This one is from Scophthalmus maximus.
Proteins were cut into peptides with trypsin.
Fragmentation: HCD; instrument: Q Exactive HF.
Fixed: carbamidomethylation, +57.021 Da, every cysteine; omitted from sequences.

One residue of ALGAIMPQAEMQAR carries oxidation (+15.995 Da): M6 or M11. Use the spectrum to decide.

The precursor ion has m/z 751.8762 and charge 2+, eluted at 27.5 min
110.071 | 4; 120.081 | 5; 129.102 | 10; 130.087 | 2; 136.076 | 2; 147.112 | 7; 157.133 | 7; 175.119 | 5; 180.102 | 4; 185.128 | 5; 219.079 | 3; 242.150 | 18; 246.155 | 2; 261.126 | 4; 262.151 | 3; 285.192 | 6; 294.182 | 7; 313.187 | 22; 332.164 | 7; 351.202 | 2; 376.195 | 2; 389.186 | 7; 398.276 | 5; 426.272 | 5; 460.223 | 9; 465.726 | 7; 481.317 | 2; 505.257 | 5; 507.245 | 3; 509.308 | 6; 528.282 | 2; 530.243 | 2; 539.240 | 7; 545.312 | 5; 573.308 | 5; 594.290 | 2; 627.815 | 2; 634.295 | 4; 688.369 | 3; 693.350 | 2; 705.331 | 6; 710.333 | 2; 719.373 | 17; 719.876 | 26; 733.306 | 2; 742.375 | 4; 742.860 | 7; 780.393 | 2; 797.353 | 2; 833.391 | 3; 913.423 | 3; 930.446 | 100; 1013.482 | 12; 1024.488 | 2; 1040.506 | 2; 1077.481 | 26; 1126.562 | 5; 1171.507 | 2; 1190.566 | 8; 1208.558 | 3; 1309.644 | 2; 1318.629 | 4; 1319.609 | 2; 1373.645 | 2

Modification site M6, peptide ALGAIM(ox)PQAEMQAR. A fit to y8++ at 465.726, y6 at 705.331 and y8 at 930.446 is obtained with M6 and not with M11.

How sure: high
Annotation:
175.119	y1
246.155	y2
505.257	y4
634.295	y5
705.331	y6
833.391	y7
930.446	y8
465.726	y8++
1077.481	y9
539.240	y9++
1190.566	y10
1318.629	y12
185.128	b2
242.150	b3
313.187	b4
426.272	b5
573.308	b6
913.423	y8-NH3
1013.482	y9-CH4SO
507.245	y9-CH4SO++
530.243	y9-H2O++
1126.562	y10-CH4SO
509.308	b6-CH4SO
780.393	b8-H2O
157.133	a2
285.192	a4
398.276	a5
545.312	a6
719.876	parent-CH4SO++
742.860	parent-H2O++
261.126	internal IM(ox)
332.164	internal AIM(ox)
389.186	internal GAIM(ox)